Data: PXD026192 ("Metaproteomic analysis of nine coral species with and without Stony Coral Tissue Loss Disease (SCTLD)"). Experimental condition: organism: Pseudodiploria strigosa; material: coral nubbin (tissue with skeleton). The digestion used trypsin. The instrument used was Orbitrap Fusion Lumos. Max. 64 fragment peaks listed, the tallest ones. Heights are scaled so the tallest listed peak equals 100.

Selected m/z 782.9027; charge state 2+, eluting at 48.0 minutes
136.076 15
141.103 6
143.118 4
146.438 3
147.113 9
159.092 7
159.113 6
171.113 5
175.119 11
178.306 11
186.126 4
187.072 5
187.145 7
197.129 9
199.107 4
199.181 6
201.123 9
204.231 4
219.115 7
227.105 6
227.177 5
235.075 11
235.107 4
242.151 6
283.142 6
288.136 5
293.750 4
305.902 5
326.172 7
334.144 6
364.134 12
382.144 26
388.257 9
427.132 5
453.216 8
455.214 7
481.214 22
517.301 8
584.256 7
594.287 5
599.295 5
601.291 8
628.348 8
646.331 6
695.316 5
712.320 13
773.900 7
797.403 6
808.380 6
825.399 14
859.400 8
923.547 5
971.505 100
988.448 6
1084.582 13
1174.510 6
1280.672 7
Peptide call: FSM(+15.99)VIPEVEEQLK, 0.99
Modifications: oxidation on M3
Formula: C70H113N15O23S
Calculated monoisotopic mass: 1563.7854 Da
Explained intensity: 56%
Backbone bonds with an ion: 8 of 12
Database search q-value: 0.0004
What each peak is:
136.076 15 ?
141.103 6 ?
143.118 4 ?
146.438 3 ?
147.113 9 y1
159.092 7 ?
159.113 6 ?
171.113 5 ?
175.119 11 ?
178.306 11 ?
186.126 4 ?
187.072 5 ?
187.145 7 ?
197.129 9 ?
199.107 4 PE-CO internal
199.181 6 ?
201.123 9 ?
204.231 4 ?
219.115 7 ?
227.105 6 PE internal
227.177 5 ?
235.075 11 SM(+15.99) internal
235.107 4 b2
242.151 6 QL internal
283.142 6 ?
288.136 5 ?
293.750 4 ?
305.902 5 ?
326.172 7 PEV internal
334.144 6 SM(+15.99)V internal
364.134 12 b3-H2O
382.144 26 b3
388.257 9 y3
427.132 5 ?
453.216 8 a4
455.214 7 PEVE internal
481.214 22 b4
517.301 8 y4
584.256 7 PEVEE internal
594.287 5 b5
599.295 5 ?
601.291 8 ?
628.348 8 ?
646.331 6 y5
695.316 5 ?
712.320 13 PEVEEQ internal
773.900 7 precursor-H2O++
797.403 6 ?
808.380 6 ?
825.399 14 ?
859.400 8 ?
923.547 5 ?
971.505 100 y8
988.448 6 ?
1084.582 13 y9
1174.510 6 ?
1280.672 7 ?